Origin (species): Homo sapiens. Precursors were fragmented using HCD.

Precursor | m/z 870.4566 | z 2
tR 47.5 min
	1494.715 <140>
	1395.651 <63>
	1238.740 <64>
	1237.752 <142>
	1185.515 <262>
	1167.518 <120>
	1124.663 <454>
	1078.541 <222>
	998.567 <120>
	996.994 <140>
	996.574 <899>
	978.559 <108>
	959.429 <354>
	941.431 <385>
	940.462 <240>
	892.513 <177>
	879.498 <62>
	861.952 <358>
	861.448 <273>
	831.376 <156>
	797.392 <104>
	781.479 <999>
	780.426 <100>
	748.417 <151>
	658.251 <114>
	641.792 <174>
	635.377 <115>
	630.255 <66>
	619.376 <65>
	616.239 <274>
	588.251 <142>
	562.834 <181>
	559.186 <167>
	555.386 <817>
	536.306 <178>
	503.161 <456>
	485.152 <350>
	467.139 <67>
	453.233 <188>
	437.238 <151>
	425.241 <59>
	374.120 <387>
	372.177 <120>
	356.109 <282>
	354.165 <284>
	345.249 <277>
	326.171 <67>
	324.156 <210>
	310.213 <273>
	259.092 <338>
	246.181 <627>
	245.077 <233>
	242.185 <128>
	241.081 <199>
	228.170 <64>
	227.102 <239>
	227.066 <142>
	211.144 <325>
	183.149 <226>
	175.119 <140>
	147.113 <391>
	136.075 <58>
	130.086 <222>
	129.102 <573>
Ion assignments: 129.102 y1-H2O | 130.086 y1-NH3 | 147.113 y1 | 183.149 int(PL-CO) | 211.144 int(PL) | 227.066 b2-H2O | 227.102 int(PE) | 228.170 y2-H2O | 241.081 int(EE-H2O) | 242.185 int(LK) | 245.077 b2 | 246.181 y2 | 259.092 int(EE) | 310.213 int(PLV) | 324.156 int(PEP) | 345.249 y3 | 354.165 int(EEL-H2O) | 356.109 b3-H2O | 372.177 int(EEL) | 374.120 b3 | 437.238 int(PEPL) | 485.152 b4-H2O | 503.161 b4 | 536.306 int(PEPLV) | 555.386 y5 | 562.834 y10^2 | 588.251 a5 | 616.239 b5 | 619.376 y11^2 | 635.377 int(PEPLVV) | 641.792 b11^2 | 748.417 y13^2 | 781.479 y7 | 797.392 b14^2 | 831.376 b7 | 861.448 precursor-H2O^2 | 861.952 precursor-NH3^2 | 892.513 y8-NH3 | 941.431 b8-H2O | 959.429 b8 | 978.559 y9-H2O | 996.574 y9 | 1124.663 y10 | 1167.518 b10-H2O | 1185.515 b10 | 1237.752 y11 | 1395.651 b12 | 1494.715 b13
Proposed sequence: EDEELKSQPEPLVVK [near certain, 99%]
Modifications: none
Molecular formula: C76H126N18O28
Calculated mass: 1738.8989 Da
Intensity explained: 88%
Cleavages seen: 12 of 14
Source protein: Methanethiol oxidase (SELENBP1, Q13228)
Residues: 365-379
Taxon: Homo sapiens
Observed mass: 1738.899 Da
Order not fixed by the main ion series: E1-D2, P9-E10